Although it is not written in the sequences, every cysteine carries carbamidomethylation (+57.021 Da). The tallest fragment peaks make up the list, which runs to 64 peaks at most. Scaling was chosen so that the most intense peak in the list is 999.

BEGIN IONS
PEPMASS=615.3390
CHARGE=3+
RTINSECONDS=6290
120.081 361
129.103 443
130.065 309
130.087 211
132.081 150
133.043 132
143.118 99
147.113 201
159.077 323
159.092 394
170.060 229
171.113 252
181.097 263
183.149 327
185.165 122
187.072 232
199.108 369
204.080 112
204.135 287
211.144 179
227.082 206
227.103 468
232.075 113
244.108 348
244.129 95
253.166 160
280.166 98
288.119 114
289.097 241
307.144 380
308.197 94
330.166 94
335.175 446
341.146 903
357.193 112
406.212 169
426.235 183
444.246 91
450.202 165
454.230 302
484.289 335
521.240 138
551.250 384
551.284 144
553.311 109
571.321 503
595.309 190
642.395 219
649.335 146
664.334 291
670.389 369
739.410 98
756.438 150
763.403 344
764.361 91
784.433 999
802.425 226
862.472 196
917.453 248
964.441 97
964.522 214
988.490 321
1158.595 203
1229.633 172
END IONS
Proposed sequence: IRVN(+0.98)SVNPTVVLTDMGK (prob. 0.98)
Mods: deamidation on N4 | Chemical formula: C79H138N22O26S | Monoisotopic mass: 1842.9873 Da | Intensity explained: 38% | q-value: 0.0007 | Protein's organism: Mus musculus | Observed mass: 1842.995 Da
Fragment ions: 784.433 b7 | 571.321 b5 | 335.175 y3 | 129.103 y1-H2O | 551.250 y5 | 670.389 b6 | 763.403 y7 | 484.289 b4 | 664.334 y6 | 204.135 y2 | 642.395 a6 | 964.522 b9-H2O | 130.087 y1-NH3 | 147.113 y1 | 862.472 y8 | 450.202 y4 | 253.166 b2-NH3 | 756.438 a7 | 553.311 b5-H2O | 330.166 internal-LTD

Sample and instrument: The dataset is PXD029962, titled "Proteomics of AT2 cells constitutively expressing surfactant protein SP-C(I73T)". The sample is from Mus musculus. Sample details: strain: C57BL/6J; material: isolated lung alveolar type 2 cells; genotype: wild type (WT/CreERT). Protease used: trypsin. Fragmentation was carried out by HCD, with Q Exactive HF as the instrument.